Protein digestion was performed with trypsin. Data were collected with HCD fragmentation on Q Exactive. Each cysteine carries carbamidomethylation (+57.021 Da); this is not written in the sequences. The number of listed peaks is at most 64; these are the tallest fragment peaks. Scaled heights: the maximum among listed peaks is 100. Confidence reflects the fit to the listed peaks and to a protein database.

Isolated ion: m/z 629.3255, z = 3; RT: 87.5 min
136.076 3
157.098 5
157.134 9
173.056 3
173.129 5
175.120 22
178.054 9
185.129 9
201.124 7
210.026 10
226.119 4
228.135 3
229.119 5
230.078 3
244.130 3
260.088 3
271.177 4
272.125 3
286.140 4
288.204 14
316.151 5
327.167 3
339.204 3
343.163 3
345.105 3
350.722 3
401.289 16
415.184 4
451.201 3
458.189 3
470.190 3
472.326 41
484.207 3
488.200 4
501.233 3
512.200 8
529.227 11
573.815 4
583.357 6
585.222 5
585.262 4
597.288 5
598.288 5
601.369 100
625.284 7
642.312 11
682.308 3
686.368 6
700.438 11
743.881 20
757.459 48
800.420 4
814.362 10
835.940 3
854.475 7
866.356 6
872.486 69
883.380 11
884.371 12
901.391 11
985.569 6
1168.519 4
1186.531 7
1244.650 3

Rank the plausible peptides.
LADDNLGDSLDGVEALIR
Probability: 99%
Competing matches: none in contention

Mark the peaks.
internal GV = 157.098 | a2+ = 157.134 | internal GD = 173.056 | internal SL-CO = 173.129 | y1+ = 175.120 | b2+ = 185.129 | internal SL = 201.124 | internal NL = 228.135 | internal LD = 229.119 | internal DN = 230.078 | internal GDS = 260.088 | y2-NH3+ = 271.177 | internal DGV = 272.125 | internal LGD = 286.140 | y2+ = 288.204 | internal DSL = 316.151 | internal DNL = 343.163 | internal DDN = 345.105 | y6++ = 350.722 | y3+ = 401.289 | b4+ = 415.184 | internal DDNL = 458.189 | y4+ = 472.326 | a5+ = 501.233 | b5-NH3+ = 512.200 | b5+ = 529.227 | y5-H2O+ = 583.357 | y5+ = 601.369 | b6-NH3+ = 625.284 | b6+ = 642.312 | b7-NH3+ = 682.308 | y6+ = 700.438 | y7+ = 757.459 | b8+ = 814.362 | y8-H2O+ = 854.475 | y8+ = 872.486 | b9-H2O+ = 883.380 | b9-NH3+ = 884.371 | b9+ = 901.391 | y9+ = 985.569 | b12-H2O+ = 1168.519 | b12+ = 1186.531 | y12+ = 1244.650

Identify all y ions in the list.
y1, y2, y3, y4, y5, y6, y7, y8, y9 and y12.